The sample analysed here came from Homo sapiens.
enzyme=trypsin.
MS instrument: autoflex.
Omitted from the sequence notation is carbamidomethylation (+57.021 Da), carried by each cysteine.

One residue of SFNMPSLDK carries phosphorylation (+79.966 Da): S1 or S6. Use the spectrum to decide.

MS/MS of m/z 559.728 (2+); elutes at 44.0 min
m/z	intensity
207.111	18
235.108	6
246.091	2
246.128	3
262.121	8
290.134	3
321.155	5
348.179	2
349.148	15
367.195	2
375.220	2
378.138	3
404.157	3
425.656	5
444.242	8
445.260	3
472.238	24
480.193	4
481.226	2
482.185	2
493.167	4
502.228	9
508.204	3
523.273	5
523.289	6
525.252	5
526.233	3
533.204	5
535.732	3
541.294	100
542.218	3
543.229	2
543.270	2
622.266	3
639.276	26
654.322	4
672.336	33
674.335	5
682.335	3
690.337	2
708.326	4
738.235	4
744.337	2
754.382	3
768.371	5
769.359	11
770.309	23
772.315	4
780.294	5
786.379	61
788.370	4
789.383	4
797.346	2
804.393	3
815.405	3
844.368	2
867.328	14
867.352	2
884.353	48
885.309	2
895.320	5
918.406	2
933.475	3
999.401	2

The site that agrees with y5 at 639.276, y6 at 770.309 and y7 at 884.353 is S6 and not S1. site: S6 | peptide: SFNMPS(ph)LDK.

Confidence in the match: secure
Peak assignments: {"y3": 375.22, "y4": 542.22, "y5": 639.28, "y6": 770.31, "y7": 884.35, "b2": 235.11, "b3": 349.15, "b4": 480.19, "y4-H3PO4": 444.24, "y5-H3PO4": 541.29, "y6-H3PO4": 672.34, "y7-H3PO4": 786.38, "y7-NH3": 867.33, "a2": 207.11, "a3": 321.16, "int NM": 246.09, "int PS(ph)L": 378.14, "int PS(ph)LD": 493.17}